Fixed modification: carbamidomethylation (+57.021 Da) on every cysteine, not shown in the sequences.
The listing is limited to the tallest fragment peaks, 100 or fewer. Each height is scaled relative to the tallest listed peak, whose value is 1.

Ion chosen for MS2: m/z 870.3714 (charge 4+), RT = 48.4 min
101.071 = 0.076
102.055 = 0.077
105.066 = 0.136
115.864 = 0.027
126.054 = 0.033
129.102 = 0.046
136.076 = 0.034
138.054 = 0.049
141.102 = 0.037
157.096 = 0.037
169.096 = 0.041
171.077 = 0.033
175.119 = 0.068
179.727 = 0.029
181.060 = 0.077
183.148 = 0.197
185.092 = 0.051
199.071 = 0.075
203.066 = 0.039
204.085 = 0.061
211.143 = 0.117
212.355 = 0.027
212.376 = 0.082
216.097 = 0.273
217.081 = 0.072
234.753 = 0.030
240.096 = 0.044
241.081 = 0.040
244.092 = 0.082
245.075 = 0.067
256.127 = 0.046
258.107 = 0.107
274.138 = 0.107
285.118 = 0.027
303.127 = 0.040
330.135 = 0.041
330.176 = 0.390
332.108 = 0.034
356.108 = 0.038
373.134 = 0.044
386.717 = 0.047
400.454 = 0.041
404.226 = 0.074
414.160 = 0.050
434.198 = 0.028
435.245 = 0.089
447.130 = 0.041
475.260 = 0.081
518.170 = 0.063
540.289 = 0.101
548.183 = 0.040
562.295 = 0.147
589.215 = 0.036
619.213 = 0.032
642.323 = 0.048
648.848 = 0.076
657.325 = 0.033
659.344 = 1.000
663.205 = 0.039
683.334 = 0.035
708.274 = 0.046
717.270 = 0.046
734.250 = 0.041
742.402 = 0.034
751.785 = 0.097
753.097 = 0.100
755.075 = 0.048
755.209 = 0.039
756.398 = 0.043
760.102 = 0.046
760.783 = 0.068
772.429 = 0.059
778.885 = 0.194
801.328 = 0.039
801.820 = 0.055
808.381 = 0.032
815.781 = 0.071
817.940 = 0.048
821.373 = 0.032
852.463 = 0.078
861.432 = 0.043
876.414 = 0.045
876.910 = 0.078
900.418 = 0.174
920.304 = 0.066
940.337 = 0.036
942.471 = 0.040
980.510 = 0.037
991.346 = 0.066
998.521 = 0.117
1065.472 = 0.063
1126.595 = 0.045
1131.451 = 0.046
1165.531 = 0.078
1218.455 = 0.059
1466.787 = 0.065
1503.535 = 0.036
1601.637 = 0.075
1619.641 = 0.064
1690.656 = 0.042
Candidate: SQSELDDQHDYDSVASDEDTDQEPLPSAGATR 0.90
Modified residues: none | Chemical formula: C140H212N40O64 | Calculated monoisotopic mass: 3477.4564 Da | Precursor mass error: +0.0 ppm | Matched intensity: 58% | Bond coverage: 13 of 31 | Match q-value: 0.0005 | Protein's organism: Mus musculus | Neutral mass: 3477.456 Da | Order not shown by the fragments: S1-Q2, E4-D12, A15-Q22, G29-T31
Identified fragments:
101.071 → imm Q
102.055 → imm E
136.076 → imm Y
157.096 → int. PS-CO
175.119 → y1
183.148 → int. PL-CO
185.092 → int. PS
199.071 → b2-NH3
203.066 → int. DS
211.143 → int. PL
216.097 → b2
217.081 → int. SE
240.096 → int. QE-H2O
244.092 → int. DQ
245.075 → int. DE
256.127 → int. PSA
258.107 → int. QE
285.118 → b3-H2O
303.127 → b3
330.176 → y7²⁺
332.108 → int. SDE
373.134 → int. DQE
386.717 → y8²⁺
404.226 → y4
414.160 → b4-H2O
435.245 → y9²⁺
447.130 → int. SDED
475.260 → y5
562.295 → y6
642.323 → y7-NH3
659.344 → y7
708.274 → b12-H2O²⁺
717.270 → b12²⁺
751.785 → b13-H2O²⁺
760.783 → b13²⁺
772.429 → y8
801.820 → b14-NH3²⁺
852.463 → y9-NH3
980.510 → y10-H2O
998.521 → y10
1503.535 → b13-NH3
1601.637 → b14-H2O
1619.641 → b14

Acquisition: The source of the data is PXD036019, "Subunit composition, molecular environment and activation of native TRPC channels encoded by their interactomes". Species listed for the study: Mus musculus and Rattus norvegicus. enzyme=trypsin.